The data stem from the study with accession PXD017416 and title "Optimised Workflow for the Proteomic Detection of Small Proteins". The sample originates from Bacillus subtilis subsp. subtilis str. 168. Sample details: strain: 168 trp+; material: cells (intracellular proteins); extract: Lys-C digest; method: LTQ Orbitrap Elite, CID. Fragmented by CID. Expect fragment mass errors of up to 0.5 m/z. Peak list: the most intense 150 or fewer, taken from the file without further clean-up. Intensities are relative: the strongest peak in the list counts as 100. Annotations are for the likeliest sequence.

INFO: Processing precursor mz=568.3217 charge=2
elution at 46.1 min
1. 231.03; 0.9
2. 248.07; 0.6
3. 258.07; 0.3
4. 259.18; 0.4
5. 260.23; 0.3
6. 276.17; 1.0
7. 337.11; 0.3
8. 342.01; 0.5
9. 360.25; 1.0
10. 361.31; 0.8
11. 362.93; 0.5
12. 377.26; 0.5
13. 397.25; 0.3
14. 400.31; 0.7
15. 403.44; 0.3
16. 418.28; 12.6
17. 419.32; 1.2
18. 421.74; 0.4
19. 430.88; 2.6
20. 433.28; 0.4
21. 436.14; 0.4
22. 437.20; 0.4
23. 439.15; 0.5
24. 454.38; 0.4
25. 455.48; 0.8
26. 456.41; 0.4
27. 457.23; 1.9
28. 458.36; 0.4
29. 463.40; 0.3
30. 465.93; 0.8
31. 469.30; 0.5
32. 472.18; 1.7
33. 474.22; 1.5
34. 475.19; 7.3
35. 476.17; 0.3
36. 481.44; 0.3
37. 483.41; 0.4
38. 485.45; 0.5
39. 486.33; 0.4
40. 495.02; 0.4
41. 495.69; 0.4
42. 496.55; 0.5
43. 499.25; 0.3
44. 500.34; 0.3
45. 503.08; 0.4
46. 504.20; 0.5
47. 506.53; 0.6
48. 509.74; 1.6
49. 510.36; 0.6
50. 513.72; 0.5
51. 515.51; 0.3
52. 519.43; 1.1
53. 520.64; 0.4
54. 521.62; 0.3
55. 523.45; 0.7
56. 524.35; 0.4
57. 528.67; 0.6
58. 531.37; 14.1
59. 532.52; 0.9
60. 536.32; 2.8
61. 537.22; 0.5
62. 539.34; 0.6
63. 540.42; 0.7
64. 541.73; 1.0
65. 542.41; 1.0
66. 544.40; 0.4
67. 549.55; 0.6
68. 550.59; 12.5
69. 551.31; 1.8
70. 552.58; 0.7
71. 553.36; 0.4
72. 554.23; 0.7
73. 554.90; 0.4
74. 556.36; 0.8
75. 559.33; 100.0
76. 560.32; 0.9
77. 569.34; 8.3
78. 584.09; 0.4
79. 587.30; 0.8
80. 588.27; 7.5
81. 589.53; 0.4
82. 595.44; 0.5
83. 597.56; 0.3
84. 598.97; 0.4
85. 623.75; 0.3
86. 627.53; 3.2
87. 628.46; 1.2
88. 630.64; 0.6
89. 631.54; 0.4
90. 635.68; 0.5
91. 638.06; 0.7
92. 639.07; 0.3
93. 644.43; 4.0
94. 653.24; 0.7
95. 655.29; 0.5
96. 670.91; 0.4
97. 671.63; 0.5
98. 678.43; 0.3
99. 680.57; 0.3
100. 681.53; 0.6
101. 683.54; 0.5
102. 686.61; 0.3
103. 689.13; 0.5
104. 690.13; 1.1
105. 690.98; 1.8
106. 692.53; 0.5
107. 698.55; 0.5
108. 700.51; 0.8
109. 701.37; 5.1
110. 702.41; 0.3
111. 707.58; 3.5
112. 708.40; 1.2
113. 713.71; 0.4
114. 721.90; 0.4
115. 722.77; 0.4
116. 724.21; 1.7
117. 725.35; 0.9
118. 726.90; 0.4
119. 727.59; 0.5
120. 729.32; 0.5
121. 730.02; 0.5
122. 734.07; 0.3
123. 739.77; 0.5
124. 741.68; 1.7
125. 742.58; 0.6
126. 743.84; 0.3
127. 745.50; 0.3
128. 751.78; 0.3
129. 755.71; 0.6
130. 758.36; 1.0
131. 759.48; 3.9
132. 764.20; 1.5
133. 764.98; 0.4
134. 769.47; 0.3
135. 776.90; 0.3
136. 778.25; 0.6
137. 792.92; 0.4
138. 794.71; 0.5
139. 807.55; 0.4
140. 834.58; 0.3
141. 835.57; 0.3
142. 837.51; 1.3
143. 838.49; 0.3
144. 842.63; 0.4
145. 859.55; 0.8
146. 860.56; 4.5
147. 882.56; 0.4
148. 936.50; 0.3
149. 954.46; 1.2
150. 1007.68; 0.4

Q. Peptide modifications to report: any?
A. No, nothing to report.

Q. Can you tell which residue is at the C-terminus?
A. Lysine (K)

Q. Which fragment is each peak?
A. 418.28: y(4), 531.37: y(5), 644.43: y(6), 759.48: y(7), 860.56: y(8), 430.88: y(8)^2+, 627.53: y(6)-NH3, 475.19: b(4)-NH3, 588.27: b(5)-NH3, 701.37: b(6)-NH3, 559.33: p-H2O^2+, 419.32: y(4) iso1, 476.17: b(4)-NH3 iso1, 532.52: y(5) iso1, 628.46: y(6)-NH3 iso1, 702.41: b(6)-NH3 iso1

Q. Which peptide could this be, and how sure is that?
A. {"QFTDILGTIK": "99%"}

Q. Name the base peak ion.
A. Peak at m/z 559.33, assigned p-H2O^2+: the whole peptide after loss of water.

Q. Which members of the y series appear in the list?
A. y4, y5, y6, y7 and y8.

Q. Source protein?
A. Glutamine synthetase (glnA, P12425), residues 24 to 33.